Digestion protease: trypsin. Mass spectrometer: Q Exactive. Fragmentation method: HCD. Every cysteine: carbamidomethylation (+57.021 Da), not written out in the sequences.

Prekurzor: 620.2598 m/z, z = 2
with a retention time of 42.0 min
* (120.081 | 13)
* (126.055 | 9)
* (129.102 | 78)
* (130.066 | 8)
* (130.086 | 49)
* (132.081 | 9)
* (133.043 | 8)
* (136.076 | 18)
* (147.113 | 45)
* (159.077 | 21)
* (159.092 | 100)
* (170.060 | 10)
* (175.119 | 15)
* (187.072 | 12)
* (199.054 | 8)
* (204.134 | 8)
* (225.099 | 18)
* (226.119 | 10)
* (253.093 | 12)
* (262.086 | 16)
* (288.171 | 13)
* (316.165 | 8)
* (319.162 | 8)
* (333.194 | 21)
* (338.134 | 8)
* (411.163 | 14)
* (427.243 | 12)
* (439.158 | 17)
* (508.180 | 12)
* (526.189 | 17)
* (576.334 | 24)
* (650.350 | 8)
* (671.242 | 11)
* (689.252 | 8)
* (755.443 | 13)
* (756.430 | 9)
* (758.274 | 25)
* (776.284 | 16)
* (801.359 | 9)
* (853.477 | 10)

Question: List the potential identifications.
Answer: N[Deamidated]ADHSYSMWK (very high, 99%)

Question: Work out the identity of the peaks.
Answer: 147.113: y_1 | 333.194: y_2 | 801.359: y_6 | 187.072: b_2 | 439.158: b_4 | 526.189: b_5 | 689.252: b_6 | 776.284: b_7 | 129.102: y_1-H2O | 130.086: y_1-NH3 | 316.165: y_2-NH3 | 508.180: b_5-H2O | 671.242: b_6-H2O | 758.274: b_7-H2O | 159.077: a_2 | 411.163: a_4 | 225.099: internal HS | 253.093: internal DH | 338.134: internal SYS | 136.076: Imm-Y | 159.092: Imm-W